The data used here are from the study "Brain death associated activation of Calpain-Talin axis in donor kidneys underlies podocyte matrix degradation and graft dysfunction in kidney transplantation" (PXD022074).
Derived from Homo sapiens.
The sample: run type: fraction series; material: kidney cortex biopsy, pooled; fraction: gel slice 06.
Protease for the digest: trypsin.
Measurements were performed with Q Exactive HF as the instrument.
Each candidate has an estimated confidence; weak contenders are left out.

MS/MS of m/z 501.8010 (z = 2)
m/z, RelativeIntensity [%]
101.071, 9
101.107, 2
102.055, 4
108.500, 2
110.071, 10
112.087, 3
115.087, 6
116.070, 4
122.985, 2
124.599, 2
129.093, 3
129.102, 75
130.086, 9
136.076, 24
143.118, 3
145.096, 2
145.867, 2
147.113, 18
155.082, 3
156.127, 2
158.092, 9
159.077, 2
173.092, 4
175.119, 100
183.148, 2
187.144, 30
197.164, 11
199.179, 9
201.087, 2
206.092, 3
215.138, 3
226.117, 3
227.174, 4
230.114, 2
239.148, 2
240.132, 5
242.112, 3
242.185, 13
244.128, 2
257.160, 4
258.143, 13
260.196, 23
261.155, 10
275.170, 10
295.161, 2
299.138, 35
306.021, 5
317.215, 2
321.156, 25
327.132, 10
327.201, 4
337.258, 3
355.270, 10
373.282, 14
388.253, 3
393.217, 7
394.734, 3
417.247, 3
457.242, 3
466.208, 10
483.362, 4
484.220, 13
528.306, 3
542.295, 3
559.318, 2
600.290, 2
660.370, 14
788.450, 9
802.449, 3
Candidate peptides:
#1 TLKTQAVNK	0.98
PTMs: none | Chemical formula: C43H79N13O14 | Mass error: +0.5 ppm | Intensity explained: 28% | Bond coverage: 5 of 8 | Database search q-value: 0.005
Interpreted peaks:
imm(Q) 101.07
imm(K) 101.11
y1-H2O 129.10
y1-NH3 130.09
y1 147.11
a2 187.14
b2 215.14
y2-NH3 244.13
y2 261.16
y7++ 394.73
y5-NH3 542.30
y5 559.32
y6 660.37